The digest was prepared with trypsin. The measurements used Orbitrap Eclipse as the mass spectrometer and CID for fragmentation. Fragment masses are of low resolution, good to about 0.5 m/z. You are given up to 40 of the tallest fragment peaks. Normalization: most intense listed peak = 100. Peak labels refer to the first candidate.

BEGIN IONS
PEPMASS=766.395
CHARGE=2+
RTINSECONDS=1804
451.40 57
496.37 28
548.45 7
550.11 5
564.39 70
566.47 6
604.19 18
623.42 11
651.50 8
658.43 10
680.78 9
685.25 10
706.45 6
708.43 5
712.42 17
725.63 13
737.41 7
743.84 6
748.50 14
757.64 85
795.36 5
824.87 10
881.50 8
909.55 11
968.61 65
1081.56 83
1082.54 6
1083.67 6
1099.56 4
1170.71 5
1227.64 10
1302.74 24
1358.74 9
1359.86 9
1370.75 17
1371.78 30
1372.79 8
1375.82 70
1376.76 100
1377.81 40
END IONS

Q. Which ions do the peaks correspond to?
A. 451.40 y1, 566.47 y2, 623.42 y3, 737.41 y4, 968.61 y7, 1083.67 y8, 1170.71 y9, 564.39 b3, 651.50 b4, 708.43 b5, 795.36 b6, 909.55 b7, 1081.56 b9, 548.45 y2-H2O, 757.64 precursor-H2O^2+, 1082.54 b9 13C

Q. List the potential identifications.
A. [+304.2071]-GSDSGSNGDK[+304.2071]
Match confidence: 99%